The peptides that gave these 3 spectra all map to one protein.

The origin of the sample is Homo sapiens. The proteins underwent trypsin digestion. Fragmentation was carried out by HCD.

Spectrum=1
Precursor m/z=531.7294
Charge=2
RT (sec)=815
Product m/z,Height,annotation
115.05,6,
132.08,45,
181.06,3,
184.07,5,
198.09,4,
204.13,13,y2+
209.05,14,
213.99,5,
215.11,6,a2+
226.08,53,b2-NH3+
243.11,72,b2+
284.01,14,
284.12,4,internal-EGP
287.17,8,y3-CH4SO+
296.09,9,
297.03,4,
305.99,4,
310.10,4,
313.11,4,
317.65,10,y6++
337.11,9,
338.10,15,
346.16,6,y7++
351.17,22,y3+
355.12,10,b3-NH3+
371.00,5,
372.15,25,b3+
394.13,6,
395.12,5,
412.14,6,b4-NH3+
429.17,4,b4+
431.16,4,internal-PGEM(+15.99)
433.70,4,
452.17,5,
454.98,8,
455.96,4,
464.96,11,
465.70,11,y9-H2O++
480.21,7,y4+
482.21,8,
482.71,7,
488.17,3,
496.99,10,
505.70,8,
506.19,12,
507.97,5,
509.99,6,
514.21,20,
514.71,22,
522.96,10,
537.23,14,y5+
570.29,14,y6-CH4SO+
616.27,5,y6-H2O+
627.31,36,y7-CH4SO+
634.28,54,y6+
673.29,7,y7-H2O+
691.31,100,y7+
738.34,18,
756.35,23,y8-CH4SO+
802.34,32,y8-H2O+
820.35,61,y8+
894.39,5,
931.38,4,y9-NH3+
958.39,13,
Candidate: NQEGPGEM(+15.99)GK, 99%

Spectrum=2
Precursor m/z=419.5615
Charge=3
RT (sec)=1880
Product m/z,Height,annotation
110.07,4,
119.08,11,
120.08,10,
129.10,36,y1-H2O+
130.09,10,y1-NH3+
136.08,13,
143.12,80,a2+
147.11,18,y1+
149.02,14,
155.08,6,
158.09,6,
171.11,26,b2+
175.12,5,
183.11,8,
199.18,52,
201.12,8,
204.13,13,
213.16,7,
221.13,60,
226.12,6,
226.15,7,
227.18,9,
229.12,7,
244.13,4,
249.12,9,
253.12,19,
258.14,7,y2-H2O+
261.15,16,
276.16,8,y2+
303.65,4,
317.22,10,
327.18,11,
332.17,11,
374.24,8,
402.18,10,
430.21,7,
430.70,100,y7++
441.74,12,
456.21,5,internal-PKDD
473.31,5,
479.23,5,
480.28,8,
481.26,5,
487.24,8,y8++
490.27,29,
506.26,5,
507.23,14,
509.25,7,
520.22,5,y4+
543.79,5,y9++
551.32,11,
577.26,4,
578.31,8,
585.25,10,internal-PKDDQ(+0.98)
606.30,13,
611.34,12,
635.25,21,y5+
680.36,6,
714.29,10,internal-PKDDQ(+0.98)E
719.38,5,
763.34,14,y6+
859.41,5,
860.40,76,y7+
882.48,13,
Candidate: AVLIPKDDQ(+0.98)EK, 99%

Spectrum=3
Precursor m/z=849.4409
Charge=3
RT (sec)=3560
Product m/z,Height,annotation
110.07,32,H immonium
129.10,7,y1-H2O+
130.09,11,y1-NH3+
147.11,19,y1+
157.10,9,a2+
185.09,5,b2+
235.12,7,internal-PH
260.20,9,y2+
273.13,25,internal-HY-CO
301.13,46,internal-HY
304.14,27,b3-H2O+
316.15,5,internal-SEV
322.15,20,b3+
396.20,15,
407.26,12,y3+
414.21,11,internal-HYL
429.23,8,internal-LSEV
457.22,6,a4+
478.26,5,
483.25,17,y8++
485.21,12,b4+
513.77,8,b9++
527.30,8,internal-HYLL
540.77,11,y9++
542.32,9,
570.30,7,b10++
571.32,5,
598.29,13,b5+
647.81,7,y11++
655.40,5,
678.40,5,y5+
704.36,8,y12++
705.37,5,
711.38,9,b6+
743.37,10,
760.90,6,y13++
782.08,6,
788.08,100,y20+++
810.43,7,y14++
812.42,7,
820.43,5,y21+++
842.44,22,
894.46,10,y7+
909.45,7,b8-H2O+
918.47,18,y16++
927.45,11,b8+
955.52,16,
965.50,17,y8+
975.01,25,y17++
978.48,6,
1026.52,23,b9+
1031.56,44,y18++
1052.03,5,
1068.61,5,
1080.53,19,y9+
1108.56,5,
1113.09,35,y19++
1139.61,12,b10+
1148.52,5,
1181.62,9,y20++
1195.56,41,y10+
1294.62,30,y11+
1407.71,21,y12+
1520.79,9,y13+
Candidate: SPHYLLSEVILVDDASERDFLK, 99%

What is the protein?
Polypeptide N-acetylgalactosaminyltransferase 13 (GALNT13, Q8IUC8).

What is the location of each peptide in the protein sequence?
NQEGPGEMGK (53-62), AVLIPKDDQEK (63-73), SPHYLLSEVILVDDASERDFLK (142-163).

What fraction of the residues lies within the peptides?
The sequence coverage is 43 of 556 residues, equal to 8%.